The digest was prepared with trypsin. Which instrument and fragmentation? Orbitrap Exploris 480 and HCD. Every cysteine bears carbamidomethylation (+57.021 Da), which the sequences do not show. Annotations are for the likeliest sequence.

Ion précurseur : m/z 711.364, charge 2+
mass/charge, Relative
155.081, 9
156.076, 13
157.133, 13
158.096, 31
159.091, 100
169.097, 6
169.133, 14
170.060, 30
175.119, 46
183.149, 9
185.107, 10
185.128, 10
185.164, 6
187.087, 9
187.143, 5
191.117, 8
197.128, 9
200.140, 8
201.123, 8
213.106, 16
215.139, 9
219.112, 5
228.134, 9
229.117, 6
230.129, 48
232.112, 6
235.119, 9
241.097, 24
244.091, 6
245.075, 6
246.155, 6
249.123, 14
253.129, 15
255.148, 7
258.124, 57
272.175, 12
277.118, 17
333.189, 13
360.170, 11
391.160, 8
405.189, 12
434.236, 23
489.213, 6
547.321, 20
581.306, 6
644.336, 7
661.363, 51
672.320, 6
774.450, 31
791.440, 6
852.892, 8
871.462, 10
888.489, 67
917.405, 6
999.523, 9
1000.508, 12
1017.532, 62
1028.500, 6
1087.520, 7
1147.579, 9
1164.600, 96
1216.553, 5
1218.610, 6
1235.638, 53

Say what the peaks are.
Imm-W at 159.091, y10+ at 1164.600, y8+ at 888.489, y9+ at 1017.532, b2+ at 258.124, y11+ at 1235.638, y6+ at 661.363, a2+ at 230.129, y1+ at 175.119, y7+ at 774.450, y4+ at 434.236, y5+ at 547.321, internal-FE at 277.118, internal-FE-CO at 249.123, y3+ at 333.189, y9-NH3+ at 1000.508, b3+ at 405.189, y8-NH3+ at 871.462, y9-H2O+ at 999.523, y10-NH3+ at 1147.579, internal-LT at 215.139, internal-LT-H2O at 197.128, internal-NL at 228.134, internal-NL-CO at 200.140, internal-AF-CO at 191.117, internal-FEN at 391.160, y6-NH3+ at 644.336, internal-EN at 244.091, y11-NH3+ at 1218.610, y2+ at 246.155, internal-LT-CO at 187.143, internal-AF at 219.112

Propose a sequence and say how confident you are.
1. WAFENLNLTSAR (0.99)

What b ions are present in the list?
b2 and b3.

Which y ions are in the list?
y1, y2, y3, y4, y5, y6, y7, y8, y9, y10 and y11.

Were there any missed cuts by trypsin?
No, none.

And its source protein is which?
ABC-type transporter, periplasmic component: HAAT family (Rmet_0218, Q1LRX2), residues 360 to 371.